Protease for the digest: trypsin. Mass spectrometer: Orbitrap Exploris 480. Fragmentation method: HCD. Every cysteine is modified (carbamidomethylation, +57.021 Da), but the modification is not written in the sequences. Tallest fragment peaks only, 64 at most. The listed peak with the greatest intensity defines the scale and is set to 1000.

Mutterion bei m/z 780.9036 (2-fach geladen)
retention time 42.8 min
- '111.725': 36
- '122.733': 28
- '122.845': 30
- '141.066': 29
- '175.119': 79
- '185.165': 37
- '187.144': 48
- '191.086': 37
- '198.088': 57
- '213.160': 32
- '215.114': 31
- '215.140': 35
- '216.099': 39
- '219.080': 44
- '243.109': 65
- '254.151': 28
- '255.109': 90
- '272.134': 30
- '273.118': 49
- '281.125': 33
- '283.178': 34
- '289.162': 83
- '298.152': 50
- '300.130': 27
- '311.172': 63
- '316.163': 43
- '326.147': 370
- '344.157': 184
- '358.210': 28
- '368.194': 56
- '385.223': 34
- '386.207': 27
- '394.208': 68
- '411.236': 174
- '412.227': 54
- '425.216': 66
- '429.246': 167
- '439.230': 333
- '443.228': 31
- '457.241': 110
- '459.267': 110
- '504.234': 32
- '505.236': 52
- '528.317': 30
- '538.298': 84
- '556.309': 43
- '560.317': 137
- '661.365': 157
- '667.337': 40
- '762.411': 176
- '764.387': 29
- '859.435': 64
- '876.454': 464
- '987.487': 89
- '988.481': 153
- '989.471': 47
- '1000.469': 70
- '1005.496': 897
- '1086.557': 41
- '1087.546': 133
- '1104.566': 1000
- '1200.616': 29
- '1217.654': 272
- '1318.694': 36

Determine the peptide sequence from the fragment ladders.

The precursor has m/z 780.9036 and charge 2+, which gives a neutral mass of 1559.793 Da.

y ions, from the C-terminus, starting at water plus a proton (19.018):
y1 175.119: +156.101 = R
y2 289.162: +114.043 = N
y4 459.267: +170.105 = a mass that would fit A + V, or G + L/I
y5 560.317: +101.050 = T
y6 661.365: +101.048 = T
y7 762.411: +101.046 = T
y8 876.454: +114.043 = N
y9 1005.496: +129.042 = E
y10 1104.566: +99.070 = V
y11 1217.654: +113.088 = L/I
y12 1318.694: +101.040 = T
Whole peptide (MH+) minus the last y ion: 242.11 = a mass that would fit N + Q

Take a proton (1.007) as the start and read the b series from the N-terminus:
b? 243.109: +242.102 = a mass that would fit N + Q
b? 344.157: +101.048 = T
b? 457.241: +113.084 = L/I
b? 556.309: +99.068 = V

Reading, N- to C-terminus: [gap 242.102]TLVENTTT[gap 170.105]NR (unresolved stretches are given as masses). Each L may be isoleucine.

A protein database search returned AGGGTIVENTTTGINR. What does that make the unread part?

AGGG accounts for the 242.102 gap (calc. 242.102).
GI accounts for the 170.105 gap (calc. 170.106).
Its calculated mass is 1559.790 Da, and the precursor gives 1559.793.

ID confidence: very strong
Peak annotations: y10 1104.57, y9 1005.50, y8 876.45, b5-H2O 326.15, b6-H2O 439.23, y11 1217.65, b5 344.16, y7 762.41, a6 429.25, y6 661.37, y5 560.32, y10-NH3 1087.55, b6 457.24, y4 459.27, y9-H2O 987.49, b7-H2O 538.30, y2 289.16, y1 175.12, b4 243.11, y8-NH3 859.44, internal-NT-H2O 198.09, internal-GGGT 273.12, internal-TI-CO 187.14, a5 316.16, b7 556.31, y10-H2O 1086.56, b8-H2O 667.34, internal-NT 216.10, internal-IV-CO 185.17, y12 1318.69, internal-TI 215.14, y3-NH3 385.22, internal-IV 213.16, a4 215.11, y2-NH3 272.13, a7 528.32, y11-NH3 1200.62, internal-TGIN 386.21